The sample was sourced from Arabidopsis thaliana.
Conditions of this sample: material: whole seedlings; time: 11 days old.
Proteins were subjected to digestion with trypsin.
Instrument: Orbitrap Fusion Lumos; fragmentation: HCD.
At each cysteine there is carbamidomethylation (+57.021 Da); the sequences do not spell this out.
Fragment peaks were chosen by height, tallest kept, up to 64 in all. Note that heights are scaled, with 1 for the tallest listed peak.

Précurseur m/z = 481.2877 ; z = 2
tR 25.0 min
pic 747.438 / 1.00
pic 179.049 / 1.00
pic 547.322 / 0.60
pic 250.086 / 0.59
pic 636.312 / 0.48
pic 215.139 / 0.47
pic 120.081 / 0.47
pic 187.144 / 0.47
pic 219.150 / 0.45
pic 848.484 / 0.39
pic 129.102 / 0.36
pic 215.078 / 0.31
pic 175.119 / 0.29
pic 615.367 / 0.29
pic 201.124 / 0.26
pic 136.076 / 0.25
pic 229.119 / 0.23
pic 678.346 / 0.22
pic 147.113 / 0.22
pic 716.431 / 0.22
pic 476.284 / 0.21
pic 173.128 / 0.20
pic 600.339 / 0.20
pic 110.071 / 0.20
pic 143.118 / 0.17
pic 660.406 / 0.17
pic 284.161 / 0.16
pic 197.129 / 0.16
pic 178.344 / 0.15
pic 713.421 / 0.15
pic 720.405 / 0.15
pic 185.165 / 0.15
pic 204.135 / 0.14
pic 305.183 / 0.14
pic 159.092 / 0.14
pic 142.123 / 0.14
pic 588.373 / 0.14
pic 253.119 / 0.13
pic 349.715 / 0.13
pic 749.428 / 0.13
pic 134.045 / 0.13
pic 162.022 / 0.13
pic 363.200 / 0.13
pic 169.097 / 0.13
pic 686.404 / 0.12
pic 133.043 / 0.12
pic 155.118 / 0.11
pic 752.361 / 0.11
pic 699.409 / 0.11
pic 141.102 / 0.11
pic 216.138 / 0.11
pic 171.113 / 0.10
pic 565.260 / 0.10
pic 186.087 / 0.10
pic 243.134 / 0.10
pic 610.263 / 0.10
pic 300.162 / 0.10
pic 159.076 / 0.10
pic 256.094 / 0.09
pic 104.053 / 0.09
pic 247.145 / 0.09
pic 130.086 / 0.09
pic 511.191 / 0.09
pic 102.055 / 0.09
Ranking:
1. ITSIALSTR: firm, 99%
Modified residues: none
Formula: C41H76N12O14
Calculated mass: 960.5604 Da
Precursor error: +0.5 ppm
Intensity explained: 29%
Bonds covered: 8 of 8
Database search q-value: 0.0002
Residues the ladder does not order: none
Peak labels: 175.12 -> y1+, 187.14 -> a2+, 197.13 -> b2-H2O+, 215.14 -> b2+, 284.16 -> b3-H2O+, 363.20 -> y3+, 476.28 -> y4+, 547.32 -> y5+, 660.41 -> y6+, 686.40 -> b7+, 747.44 -> y7+, 848.48 -> y8+